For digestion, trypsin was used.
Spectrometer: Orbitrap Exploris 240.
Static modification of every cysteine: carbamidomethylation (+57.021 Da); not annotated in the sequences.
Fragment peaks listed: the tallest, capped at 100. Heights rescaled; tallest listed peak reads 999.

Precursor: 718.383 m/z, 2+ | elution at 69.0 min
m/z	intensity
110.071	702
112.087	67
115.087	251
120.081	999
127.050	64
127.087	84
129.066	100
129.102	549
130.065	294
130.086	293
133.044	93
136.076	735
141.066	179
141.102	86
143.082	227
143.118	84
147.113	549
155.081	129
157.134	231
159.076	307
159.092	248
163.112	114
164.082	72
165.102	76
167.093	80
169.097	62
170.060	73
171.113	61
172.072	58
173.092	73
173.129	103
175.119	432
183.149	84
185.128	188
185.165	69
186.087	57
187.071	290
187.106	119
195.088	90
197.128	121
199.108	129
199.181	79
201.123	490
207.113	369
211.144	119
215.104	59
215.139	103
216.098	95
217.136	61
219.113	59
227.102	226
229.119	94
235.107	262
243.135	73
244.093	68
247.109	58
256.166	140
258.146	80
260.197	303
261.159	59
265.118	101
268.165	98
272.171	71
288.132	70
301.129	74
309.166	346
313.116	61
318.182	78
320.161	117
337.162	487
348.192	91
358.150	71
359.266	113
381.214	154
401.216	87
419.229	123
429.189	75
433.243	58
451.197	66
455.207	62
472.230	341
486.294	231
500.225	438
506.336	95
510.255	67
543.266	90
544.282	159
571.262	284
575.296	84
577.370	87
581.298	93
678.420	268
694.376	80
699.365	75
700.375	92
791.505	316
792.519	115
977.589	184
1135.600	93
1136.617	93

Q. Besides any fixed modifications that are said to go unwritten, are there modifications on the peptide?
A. None to report.

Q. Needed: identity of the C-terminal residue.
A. Lysine (K)

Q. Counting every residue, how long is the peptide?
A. 13 residues long.

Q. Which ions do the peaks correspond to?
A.
y(1) 147.113
y(2) 260.197
y(3) 359.266
y(4) 506.336
y(5) 577.370
y(6) 678.420
y(7) 791.505
y(8) 977.589
b(2) 187.071
b(3) 244.093
y(1)-H2O 129.102
y(1)-NH3 130.086
a(2) 159.076
a(3) 216.098
internal AFV 318.182
internal TAF 320.161
internal TWL 401.216
internal TAFV 419.229
internal LTAF 433.243
immonium F 120.081
immonium W 159.092

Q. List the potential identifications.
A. GEGNTWLTAFVLK, probability 99%

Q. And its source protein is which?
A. Alpha-2-macroglobulin (A2M, G1SQ70), residues 1033 to 1045.

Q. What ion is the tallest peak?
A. The m/z 120.081 peak is immonium F, meaning the immonium ion of phenylalanine.

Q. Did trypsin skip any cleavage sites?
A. No site was missed.

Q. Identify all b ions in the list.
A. b2 and b3.